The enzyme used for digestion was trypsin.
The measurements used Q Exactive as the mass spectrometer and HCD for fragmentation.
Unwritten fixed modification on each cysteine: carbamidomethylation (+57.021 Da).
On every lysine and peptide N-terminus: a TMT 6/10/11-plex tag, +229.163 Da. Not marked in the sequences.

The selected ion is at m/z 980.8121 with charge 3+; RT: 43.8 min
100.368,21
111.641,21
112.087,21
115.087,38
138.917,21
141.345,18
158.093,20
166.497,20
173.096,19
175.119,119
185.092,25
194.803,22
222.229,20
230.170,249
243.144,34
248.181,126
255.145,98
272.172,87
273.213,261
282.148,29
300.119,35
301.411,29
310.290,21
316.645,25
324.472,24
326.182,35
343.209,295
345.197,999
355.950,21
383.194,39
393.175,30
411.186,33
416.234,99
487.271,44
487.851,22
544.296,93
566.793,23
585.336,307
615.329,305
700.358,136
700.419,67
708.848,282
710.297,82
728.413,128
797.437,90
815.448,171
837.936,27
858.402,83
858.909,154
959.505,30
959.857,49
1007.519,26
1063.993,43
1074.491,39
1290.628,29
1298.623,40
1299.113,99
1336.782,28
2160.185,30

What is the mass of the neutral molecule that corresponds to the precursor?
The value is 2939.414 Da, the product of (m/z − 1.00728) and 3.

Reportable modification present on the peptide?
Yes, as follows: deamidation on N1.

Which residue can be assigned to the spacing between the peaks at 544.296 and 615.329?
The match is alanine (A): gap 71.033, residue mass 71.037.

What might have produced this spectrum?
N[+0.9840]AAGAISPPSEPSDAITCRDDLEAPR
Confidence in the match: 99%
Close rivals: none found

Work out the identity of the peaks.
immonium R-NH3 112.09, y1-NH3 158.09, y1 175.12, int(SP) 185.09, intact tag 230.17, y2-NH3 255.15, y2 272.17, int(PSD) 300.12, y3-NH3 326.18, y3 343.21, b1 345.20, int(PPSE) 411.19, b2 416.23, b3 487.27, b4 544.30, y5 585.34, b5 615.33, y6 700.36, a6 700.42, y12++ 708.85, b6 728.41, b7-H2O 797.44, b7 815.45, y15++ 858.40, y15++ M+1 858.91, y25++ 1298.62, y25++ M+1 1299.11

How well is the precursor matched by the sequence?
The m/z should be 980.8117 in theory, so the error is +0.4 ppm.

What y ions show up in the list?
y1, y2, y3, y5, y6, y12, y15 and y25.

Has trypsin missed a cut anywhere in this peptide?
1 altogether: after R19.